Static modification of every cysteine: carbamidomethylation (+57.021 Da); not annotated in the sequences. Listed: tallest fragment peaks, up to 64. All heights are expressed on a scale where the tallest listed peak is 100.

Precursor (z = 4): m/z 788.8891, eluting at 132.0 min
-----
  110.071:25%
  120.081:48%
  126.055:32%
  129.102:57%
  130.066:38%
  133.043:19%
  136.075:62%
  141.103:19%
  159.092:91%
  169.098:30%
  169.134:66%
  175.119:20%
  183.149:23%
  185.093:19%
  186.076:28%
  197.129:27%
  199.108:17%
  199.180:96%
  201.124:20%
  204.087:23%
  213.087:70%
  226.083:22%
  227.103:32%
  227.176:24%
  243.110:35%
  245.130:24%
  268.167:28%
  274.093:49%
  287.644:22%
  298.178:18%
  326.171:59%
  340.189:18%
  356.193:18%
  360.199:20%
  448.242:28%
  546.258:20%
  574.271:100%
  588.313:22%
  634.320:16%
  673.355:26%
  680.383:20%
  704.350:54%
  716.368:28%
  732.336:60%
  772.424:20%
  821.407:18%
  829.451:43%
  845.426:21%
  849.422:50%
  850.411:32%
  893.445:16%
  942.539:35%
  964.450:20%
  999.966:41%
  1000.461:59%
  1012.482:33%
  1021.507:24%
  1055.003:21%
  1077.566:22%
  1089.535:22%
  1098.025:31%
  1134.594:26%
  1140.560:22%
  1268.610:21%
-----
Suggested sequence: LLPDIYGWPVATENWEQKYGASWTAEK (90%)
Formula: C148H210N34O43; Monoisotopic mass: 3151.5291 Da; Matched intensity: 40%; Bonds covered: 10 of 26; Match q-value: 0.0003; Protein match: Neprilysin (MME, P08473); Residues: 160-186; Measured neutral mass: 3151.527 Da
Ion assignments: {"a2": 199.18, "Imm-W": 159.09, "Imm-Y": 136.08, "internal-PDIYGW": 732.34, "internal-LPD": 326.17, "y17++ M+1": 1000.46, "y1-H2O": 129.10, "y8": 849.42, "y17++": 999.97, "y2-NH3++": 130.07, "y9": 1012.48, "y19++": 1098.03, "y4": 448.24, "internal-PVA": 268.17, "b2": 227.18, "y10": 1140.56, "y16++": 964.45, "internal-PDIYG": 546.26, "b7": 772.42, "y5": 634.32}
Likely interfering peptide: NQILNLTTDNANILLQIDNAR, 3+, precursor 789.76. Ions: y1 175.12, b2 243.11, b3 356.19, y3 360.20, y5 588.31, y6 716.37, y7 829.45, y8 942.54

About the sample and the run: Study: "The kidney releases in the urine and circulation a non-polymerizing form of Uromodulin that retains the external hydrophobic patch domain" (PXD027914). Species: Homo sapiens. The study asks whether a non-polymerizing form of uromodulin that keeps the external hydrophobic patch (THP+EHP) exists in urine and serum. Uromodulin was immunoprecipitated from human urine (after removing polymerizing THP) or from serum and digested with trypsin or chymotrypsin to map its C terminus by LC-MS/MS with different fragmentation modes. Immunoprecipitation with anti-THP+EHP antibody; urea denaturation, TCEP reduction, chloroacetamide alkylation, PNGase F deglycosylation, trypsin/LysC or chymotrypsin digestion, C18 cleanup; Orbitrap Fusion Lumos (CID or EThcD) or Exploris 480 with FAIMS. Recorded for this sample: material: urine; method: Orbitrap Exploris 480, FAIMS 3 compensation voltages, 180 min gradient. Protein digestion was performed with trypsin. Fragmentation used: HCD.